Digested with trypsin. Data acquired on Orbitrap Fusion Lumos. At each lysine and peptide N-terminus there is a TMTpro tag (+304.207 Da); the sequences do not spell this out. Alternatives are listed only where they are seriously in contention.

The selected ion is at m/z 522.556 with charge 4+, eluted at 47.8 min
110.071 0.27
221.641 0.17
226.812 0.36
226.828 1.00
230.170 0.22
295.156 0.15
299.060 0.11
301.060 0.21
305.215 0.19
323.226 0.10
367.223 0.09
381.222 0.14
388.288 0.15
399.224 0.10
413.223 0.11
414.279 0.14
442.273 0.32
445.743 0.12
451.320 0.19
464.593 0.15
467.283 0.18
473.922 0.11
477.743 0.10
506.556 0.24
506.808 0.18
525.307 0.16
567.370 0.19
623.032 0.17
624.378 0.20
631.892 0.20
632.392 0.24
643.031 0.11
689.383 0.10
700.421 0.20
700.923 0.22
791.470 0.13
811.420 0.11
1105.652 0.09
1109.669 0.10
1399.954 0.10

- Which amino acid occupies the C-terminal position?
  K, lysine.

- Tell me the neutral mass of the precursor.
  From (m/z − 1.00728) × 4 we get 2086.195 Da.

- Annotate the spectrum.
  y1 +K = 451.320, y7(2+) = 567.370, y8(2+) +E = 631.892, y9(2+) +H = 700.421, y9(3+) = 467.283, b1 +H = 442.273, b1(2+) = 221.641, b2(2+) +M(ox) = 295.156, b4(2+) +VH = 413.223, b5(2+) +E = 477.743, b2-64 = 525.307, b3-64 = 624.378, a1 = 414.279, precursor-64(4+) = 506.556, imm. H = 110.071, tag ion = 305.215, precursor-64(4+) isotope = 506.808, y8(2+) isotope = 632.392, y9(2+) isotope = 700.923

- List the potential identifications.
  #1 HM(ox)VHELVSNLRK (99%)

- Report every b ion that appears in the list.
  b1, b2, b4 and b5.